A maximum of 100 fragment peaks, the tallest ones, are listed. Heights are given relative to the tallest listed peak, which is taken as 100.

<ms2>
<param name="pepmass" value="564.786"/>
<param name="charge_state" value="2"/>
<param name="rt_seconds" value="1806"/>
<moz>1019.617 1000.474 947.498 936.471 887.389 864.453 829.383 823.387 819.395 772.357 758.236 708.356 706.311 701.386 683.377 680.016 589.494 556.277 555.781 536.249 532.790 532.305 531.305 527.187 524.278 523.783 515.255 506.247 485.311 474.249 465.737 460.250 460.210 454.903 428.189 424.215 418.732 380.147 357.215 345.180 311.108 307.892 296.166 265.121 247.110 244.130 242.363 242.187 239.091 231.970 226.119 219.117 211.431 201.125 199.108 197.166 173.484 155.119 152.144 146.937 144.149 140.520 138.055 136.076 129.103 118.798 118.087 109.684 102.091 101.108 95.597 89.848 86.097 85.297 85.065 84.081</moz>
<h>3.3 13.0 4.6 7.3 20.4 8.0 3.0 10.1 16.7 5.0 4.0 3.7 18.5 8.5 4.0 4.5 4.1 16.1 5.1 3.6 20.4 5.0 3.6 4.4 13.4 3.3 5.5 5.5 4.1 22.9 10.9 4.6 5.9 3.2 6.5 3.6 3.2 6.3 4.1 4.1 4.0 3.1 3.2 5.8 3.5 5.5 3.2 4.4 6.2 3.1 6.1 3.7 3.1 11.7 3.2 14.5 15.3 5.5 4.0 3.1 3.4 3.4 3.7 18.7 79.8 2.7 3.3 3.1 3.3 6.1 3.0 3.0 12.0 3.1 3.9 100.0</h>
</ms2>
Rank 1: KIDKTDYM(+15.99)V
Chance of being right: 99%
Other candidates: -
Mods: oxidation on M8
Monoisotopic mass: 1127.5533 Da
Matched intensity: 49%
Bond coverage: 7 of 8
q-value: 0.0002
From protein: Rho GDP-dissociation inhibitor 1 (ARHGDIA, P52565)
Protein positions: 138-146
Taxon: Homo sapiens
Matched peaks: {"imm K-NH3": 84.081, "imm L/I": 86.097, "a1": 101.108, "y1": 118.087, "imm Y": 136.076, "y2-CH4SO": 201.125, "b2": 242.187, "y2": 265.121, "int DKT": 345.180, "b3": 357.215, "int TDY": 380.147, "b7-NH3++": 424.215, "y3": 428.189, "int DKTD": 460.210, "b4": 485.311, "b8++": 506.247, "int TDYM(+15.99)": 527.187, "parent-CH4SO++": 532.790, "parent-H2O++": 555.781, "parent-NH3++": 556.277, "b6-H2O": 683.377, "b6": 701.386, "y6-CH4SO": 708.356, "y6": 772.357, "y7-CH4SO": 823.387, "b7": 864.453, "y7": 887.389, "y8-CH4SO": 936.471, "y8": 1000.474}

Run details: Biological source: Homo sapiens. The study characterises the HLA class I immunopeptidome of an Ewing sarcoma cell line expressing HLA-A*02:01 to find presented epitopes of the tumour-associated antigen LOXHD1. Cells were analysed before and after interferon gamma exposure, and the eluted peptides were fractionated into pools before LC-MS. These are peptides measured without any protease digest. Spectra were recorded on Orbitrap Fusion using HCD fragmentation.